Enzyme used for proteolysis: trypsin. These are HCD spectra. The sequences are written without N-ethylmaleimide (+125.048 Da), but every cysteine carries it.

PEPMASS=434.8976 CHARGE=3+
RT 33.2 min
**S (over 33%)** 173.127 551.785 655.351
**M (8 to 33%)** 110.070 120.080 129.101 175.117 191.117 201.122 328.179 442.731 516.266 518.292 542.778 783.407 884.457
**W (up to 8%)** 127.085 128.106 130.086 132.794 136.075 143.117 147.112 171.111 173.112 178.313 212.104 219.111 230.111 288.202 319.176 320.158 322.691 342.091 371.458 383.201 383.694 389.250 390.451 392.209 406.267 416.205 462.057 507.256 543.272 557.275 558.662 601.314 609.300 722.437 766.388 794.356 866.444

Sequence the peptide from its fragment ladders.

A neutral mass of 1301.671 Da follows from the precursor at m/z 434.8976 with charge 3+.

y ladder (C-terminus first), start = water + proton (19.018):
y1 175.117: +156.099 = R
y2 288.202: +113.085 = L/I
y3 389.250: +101.048 = T
y4 518.292: +129.042 = E
y5 655.351: +137.059 = H
y6 783.407: +128.056 = Q
y7 884.457: +101.050 = T
Step from the last y ion to MH+: 418.22 = a gap, not read here

The steps fix [418.22 Da]TQHETLR, where a mass stands for residues that they leave open. Leu and Ile weigh the same, so both are written L.

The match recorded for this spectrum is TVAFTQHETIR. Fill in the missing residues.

The gap of 418.22 is TVAF, calculated 418.222.
The peptide's calculated mass is 1301.673 Da.

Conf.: secure
Peak assignments: 175.12 [y1]; 288.20 [y2]; 389.25 [y3]; 518.29 [y4]; 655.35 [y5]; 328.18 [y5 2+]; 783.41 [y6]; 392.21 [y6 2+]; 884.46 [y7]; 442.73 [y7 2+]; 516.27 [y8 2+]; 551.79 [y9 2+]; 601.31 [y10 2+]; 201.12 [b2]; 319.18 [y5-H2O 2+]; 766.39 [y6-NH3]; 383.20 [y6-H2O 2+]; 383.69 [y6-NH3 2+]; 866.44 [y7-H2O]; 507.26 [y8-H2O 2+]; 542.78 [y9-H2O 2+]; 543.27 [y9-NH3 2+]; 173.13 [a2]; 143.12 [int VA-CO]; 171.11 [int VA]; 191.12 [int AF-CO]; 212.10 [int TQ-H2O]; 219.11 [int AF]; 230.11 [int TQ]; 320.16 [int AFT]; 110.07 [immonium H]; 120.08 [immonium F]